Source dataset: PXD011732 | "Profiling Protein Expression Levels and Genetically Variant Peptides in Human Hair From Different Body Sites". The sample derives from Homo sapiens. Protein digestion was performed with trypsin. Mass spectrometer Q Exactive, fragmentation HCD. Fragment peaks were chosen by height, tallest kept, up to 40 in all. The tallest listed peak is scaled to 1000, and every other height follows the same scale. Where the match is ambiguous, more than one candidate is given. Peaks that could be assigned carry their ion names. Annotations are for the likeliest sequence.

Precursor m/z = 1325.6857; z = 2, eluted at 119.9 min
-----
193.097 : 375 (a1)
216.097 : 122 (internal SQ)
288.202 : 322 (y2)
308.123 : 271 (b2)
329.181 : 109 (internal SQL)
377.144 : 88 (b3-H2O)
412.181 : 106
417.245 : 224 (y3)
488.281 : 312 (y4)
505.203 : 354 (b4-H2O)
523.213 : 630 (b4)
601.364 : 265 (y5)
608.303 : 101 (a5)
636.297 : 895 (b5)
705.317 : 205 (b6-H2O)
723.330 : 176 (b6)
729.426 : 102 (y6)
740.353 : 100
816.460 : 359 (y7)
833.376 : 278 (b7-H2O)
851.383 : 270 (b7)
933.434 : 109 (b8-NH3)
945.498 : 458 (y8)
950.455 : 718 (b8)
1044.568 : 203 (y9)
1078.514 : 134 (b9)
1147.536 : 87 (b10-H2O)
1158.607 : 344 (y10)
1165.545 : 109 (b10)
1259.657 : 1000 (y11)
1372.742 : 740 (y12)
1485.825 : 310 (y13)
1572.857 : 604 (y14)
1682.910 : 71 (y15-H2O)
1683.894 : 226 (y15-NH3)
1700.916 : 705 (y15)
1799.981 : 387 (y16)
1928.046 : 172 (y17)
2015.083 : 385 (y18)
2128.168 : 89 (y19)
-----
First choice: [+57.0215]-YSSQLSQVQSLITNVESQLAEIR [0.75]